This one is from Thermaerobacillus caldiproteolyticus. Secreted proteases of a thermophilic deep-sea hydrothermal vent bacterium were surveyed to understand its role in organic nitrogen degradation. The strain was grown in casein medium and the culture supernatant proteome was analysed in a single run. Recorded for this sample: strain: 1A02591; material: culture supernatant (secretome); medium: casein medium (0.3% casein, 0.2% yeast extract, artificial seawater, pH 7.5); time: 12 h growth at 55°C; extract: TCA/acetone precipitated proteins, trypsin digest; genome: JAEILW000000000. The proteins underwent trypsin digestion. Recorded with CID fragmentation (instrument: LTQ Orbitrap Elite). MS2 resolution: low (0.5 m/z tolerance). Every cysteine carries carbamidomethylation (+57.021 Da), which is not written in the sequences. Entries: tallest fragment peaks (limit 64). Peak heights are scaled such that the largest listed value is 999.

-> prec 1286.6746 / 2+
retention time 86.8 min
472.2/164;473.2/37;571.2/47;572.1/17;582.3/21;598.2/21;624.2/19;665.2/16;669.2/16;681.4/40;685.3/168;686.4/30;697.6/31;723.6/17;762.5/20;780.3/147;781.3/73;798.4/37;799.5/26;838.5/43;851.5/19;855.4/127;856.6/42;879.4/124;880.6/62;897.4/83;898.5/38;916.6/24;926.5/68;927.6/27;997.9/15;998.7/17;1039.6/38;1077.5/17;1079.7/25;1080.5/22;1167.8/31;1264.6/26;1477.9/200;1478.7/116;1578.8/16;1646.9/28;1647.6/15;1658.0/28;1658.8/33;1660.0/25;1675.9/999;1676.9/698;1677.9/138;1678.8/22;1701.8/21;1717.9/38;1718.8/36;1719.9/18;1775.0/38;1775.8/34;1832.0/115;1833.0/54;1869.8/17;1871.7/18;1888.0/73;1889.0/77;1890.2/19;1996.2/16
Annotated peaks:
* 472.2 = y4
* 571.2 = y5 +V
* 685.3 = y6 +N
* 855.4 = y8 +GI
* 926.5 = y9 +A
* 1039.6 = y10 +L
* 1167.8 = y11 +Q
* 1477.9 = y14 +PVN
* 1675.9 = y16 +PT
* 1832.0 = y18 +GV
* 916.6 = y18(2+)
* 1079.7 = y20(2+) +YY
* 897.4 = b8
* 1646.9 = b15
* 1717.9 = b16 +A
* 1888.0 = b18 +GI
* 1264.6 = y12-NH3
* 1658.0 = y16-H2O
* 1658.8 = y16-NH3
* 780.3 = b7-H2O
* 879.4 = b8-H2O
* 1077.5 = b10-H2O
* 473.2 = y4 iso1
* 572.1 = y5 iso1
* 686.4 = y6 iso1
* 781.3 = b7-H2O iso1
* 856.6 = y8 iso1
* 880.6 = b8-H2O iso1
* 898.5 = b8 iso1
* 927.6 = y9 iso1
* 1478.7 = y14 iso1
* 1660.0 = y16-NH3 iso1
* 1676.9 = y16 iso1
* 1718.8 = b16 iso1
* 1833.0 = y18 iso1
* 1889.0 = b18 iso1
Match: VTVDYYGVPTPVNQLAGINVPEAR
P(correct): 99%
PTMs: none
Elemental formula: C116H182N30O36
Calculated monoisotopic mass: 2571.3333 Da
Intensity explained: 84%
Bond coverage: 11 of 23
Protein match: Ribosome-recycling factor (frr, A0A7V9Z4P4)
Location: 40-63
Organism: Thermaerobacillus caldiproteolyticus
Observed mass: 2571.335 Da
Order not fixed by the main ion series: V1-D4, G7-V8, P9-T10, P11-N13, G17-I18, P21-R24